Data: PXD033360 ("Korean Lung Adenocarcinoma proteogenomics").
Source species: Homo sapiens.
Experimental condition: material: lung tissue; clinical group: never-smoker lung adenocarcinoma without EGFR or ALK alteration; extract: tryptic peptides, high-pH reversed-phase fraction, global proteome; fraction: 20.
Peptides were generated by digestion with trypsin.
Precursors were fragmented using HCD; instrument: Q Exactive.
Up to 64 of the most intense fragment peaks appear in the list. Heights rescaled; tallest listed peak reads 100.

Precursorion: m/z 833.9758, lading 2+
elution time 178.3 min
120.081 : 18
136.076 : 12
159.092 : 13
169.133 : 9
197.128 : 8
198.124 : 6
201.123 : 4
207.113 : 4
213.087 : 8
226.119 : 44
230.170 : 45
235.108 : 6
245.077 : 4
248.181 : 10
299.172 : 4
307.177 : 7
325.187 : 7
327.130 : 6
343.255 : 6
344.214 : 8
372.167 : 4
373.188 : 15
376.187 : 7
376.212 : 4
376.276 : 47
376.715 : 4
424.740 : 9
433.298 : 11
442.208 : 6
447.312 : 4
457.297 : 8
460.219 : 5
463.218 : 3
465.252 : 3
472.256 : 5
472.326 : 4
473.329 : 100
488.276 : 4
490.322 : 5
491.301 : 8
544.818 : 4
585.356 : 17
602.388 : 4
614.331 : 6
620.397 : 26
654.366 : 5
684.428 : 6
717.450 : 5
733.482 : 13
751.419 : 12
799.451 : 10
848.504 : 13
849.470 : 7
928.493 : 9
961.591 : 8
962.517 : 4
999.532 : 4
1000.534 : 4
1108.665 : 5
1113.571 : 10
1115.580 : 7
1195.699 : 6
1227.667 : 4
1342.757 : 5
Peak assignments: 120.081 -> imm F | 169.133 -> a2 | 197.128 -> b2 | 198.124 -> internal PQ-CO | 207.113 -> internal FS-CO | 226.119 -> internal PQ | 230.170 -> intact tag | 235.108 -> internal FS | 307.177 -> b3-H2O | 325.187 -> b3 | 373.188 -> internal PQF | 376.187 -> internal FLD | 376.276 -> y1 | 460.219 -> internal PQFS | 463.218 -> internal SFLD | 472.256 -> b4 | 473.329 -> y2 | 602.388 -> y3-H2O | 620.397 -> y3 | 733.482 -> y4 | 848.504 -> y5 | 961.591 -> y6 | 1108.665 -> y7 | 1195.699 -> y8 | 1342.757 -> y9
Putative peptide: VPQFSFLDIFPK(+229.16) - almost certain
Error: +2.2 ppm; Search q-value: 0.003; Observed mass: 1665.937 Da